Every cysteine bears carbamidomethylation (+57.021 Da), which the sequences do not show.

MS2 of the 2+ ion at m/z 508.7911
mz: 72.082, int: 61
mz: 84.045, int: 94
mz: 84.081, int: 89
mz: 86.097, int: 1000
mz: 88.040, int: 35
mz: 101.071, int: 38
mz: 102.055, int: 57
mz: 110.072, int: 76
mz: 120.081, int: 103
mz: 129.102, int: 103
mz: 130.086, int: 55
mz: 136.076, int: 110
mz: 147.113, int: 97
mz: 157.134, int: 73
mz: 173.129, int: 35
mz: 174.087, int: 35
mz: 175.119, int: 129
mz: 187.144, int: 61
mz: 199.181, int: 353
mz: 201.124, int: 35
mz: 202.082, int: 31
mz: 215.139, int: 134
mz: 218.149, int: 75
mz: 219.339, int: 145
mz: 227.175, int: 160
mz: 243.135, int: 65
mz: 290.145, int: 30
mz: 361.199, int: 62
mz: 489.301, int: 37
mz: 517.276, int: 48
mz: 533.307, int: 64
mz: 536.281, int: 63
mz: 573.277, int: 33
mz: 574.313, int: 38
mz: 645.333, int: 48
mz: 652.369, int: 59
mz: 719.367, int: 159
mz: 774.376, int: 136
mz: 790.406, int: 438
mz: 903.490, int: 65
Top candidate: ILAGESAISR
Assignment confidence: 0.99
Elemental formula: C43H77N13O15; Calculated monoisotopic mass: 1015.5662 Da; Matched intensity: 57%; Cleavages seen: 5 of 9; Neutral mass: 1015.568 Da; Order not shown by the fragments: G4-E5, S6-S9
Matched peaks: imm(E-H2O) = 84.045 | imm(L/I) = 86.097 | imm(E) = 102.055 | IS-CO internal = 173.129 | y1 = 175.119 | a2 = 199.181 | IS internal = 201.124 | b2 = 227.175 | y5 = 533.307 | y7 = 719.367 | y8 = 790.406 | y9 = 903.490

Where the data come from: The sample derives from Drosophila melanogaster. Recorded for this sample: material: flight muscle. The protein sample was treated with trypsin for digestion. The instrument in this experiment was Q Exactive HF; ions were fragmented by HCD.